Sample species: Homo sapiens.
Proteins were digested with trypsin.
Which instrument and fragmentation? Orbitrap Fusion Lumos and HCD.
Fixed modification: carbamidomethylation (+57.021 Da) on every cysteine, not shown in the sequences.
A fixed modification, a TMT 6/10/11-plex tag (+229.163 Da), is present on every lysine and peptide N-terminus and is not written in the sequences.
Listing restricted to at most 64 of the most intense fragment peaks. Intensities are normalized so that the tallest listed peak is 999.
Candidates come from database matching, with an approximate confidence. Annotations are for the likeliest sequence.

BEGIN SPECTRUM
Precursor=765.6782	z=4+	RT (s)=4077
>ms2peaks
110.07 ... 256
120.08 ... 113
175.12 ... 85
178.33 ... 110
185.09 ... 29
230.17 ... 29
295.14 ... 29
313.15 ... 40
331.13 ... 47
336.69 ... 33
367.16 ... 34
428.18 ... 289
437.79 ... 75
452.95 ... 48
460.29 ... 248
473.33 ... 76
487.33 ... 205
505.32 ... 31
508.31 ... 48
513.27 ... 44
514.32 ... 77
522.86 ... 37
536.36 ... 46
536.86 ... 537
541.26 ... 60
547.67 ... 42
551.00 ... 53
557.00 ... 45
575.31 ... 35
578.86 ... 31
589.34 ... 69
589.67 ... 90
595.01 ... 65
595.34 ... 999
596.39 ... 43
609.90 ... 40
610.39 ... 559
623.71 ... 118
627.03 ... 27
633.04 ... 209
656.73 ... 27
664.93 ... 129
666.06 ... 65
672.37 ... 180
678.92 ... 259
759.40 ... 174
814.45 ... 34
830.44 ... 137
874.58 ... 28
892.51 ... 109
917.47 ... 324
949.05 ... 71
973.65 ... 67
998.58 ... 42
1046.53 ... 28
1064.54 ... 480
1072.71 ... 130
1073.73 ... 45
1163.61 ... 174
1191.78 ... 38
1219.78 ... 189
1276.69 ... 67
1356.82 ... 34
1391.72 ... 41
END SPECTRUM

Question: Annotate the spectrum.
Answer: y_1 +R 175.12, y_4 +ATI 460.29, y_5 +D 575.31, y_6 +P 672.37, y_6++ 336.69, y_7 +S 759.40, y_8 +A 830.44, y_9 +S 917.47, y_10 +F 1064.54, y_11 +V 1163.61, y_12 +L 1276.69, y_13 +D 1391.72, b_4 874.58, b_4++ 437.79, b_5 +V 973.65, b_5++ 487.33, b_6 +V 1072.71, b_6++ 536.86, b_7 +F 1219.78, b_7++ 610.39, b_8++ +H 678.92, b_8+++ 452.95, b_10+++ +PS 514.32, b_11+++ +Q 557.00, b_12++ +D 892.51, b_12+++ 595.34, b_13++ +L 949.05, b_13+++ 633.04, b_14++ +V 998.58, b_14+++ 666.06, y_10-H2O 1046.53, a_7 1191.78, int PS 185.09, int PSQ-H2O 295.14, int PSQ 313.15, int SQD 331.13, int PSQD 428.18, int PSQDL 541.26, imm H 110.07, imm F 120.08, intact tag 230.17

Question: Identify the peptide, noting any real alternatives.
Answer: KVTSVVFHPSQDLVFSASPDATIR (prob. 99%)

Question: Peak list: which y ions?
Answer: y1, y4, y5, y6, y7, y8, y9, y10, y11, y12 and y13.

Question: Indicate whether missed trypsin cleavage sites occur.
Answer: 1 missed, following K1.